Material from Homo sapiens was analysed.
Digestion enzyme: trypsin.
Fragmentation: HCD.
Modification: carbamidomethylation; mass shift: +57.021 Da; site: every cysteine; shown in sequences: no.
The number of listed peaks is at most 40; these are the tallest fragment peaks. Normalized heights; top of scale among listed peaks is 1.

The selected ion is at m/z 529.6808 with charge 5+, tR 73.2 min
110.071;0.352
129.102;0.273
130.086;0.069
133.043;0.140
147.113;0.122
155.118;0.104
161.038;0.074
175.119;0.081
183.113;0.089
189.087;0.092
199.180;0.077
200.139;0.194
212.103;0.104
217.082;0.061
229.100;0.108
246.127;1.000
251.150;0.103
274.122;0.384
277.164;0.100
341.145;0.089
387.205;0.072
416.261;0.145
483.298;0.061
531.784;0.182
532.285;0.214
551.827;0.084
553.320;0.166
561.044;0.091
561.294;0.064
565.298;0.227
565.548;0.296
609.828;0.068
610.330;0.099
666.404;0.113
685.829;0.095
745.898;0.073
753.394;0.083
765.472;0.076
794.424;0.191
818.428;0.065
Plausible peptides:
* CIIPNETKTPGAMEHSLVLHQLR (99%)
Calculated mass: 2643.3625 Da; Backbone bonds with an ion: 11 of 22; Protein: Myosin-3 (MYH3, P11055); Organism: Homo sapiens; Neutral mass: 2643.368 Da; Order not fixed by the main ion series: C1-I2, P4-T9, G11-E14, S16-L17, Q21-L22
Ions assigned: imm. H 110.071; a1 133.043; y1 175.119; internal PN 212.103; a2 246.127; internal LH 251.150; b2 274.122; y4 2+ 277.164; internal PNE 341.145; b3 387.205; y3 416.261; y8 2+ 483.298; y9 2+ 551.827; y4 553.320; y5 666.404; y13 2+ 745.898; y20 3+ 753.394; y6 765.472; y14 2+ 794.424